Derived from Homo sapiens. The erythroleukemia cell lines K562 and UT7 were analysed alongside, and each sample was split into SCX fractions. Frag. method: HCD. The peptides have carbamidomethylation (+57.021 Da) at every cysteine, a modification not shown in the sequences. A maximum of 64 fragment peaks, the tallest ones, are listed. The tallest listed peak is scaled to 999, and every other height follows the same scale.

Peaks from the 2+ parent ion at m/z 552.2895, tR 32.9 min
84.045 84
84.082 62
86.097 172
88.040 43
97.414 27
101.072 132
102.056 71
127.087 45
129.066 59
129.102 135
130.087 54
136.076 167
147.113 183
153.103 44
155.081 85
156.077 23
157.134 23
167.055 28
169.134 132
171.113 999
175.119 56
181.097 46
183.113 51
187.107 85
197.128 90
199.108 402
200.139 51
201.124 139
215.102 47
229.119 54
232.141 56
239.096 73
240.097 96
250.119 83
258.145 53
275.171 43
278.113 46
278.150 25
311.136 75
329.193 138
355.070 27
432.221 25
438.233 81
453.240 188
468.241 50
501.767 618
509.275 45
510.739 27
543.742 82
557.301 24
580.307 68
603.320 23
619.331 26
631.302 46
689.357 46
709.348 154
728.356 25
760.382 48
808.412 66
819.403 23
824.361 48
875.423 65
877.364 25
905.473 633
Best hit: TPPVQ[Deamidated]AAYQK
Posterior probability: 99%
Mods: deamidation on Q5 | Precursor error: -1.3 ppm | Share of listed intensity explained: 69% | Cleavages seen: 9 of 9 | Protein match: Hemoglobin subunit beta (HBB, P68871) | Location: 124-133 | Organism: Homo sapiens | Measured neutral mass: 1102.564 Da
Assigned peaks: 84.045 [Q-NH3 immonium]; 84.082 [K-NH3 immonium]; 101.072 [Q immonium]; 129.102 [y1-H2O]; 130.087 [y1-NH3]; 136.076 [Y immonium]; 147.113 [y1]; 169.134 [int PV-CO]; 171.113 [a2]; 181.097 [b2-H2O]; 197.128 [int PV]; 199.108 [b2]; 201.124 [int VQ[Deamidated]-CO]; 229.119 [int VQ[Deamidated]]; 258.145 [y2-NH3]; 275.171 [y2]; 278.150 [b3-H2O]; 438.233 [y3]; 453.240 [y8 2+]; 501.767 [y9 2+]; 509.275 [y4]; 580.307 [y5]; 709.348 [y6]; 808.412 [y7]; 905.473 [y8]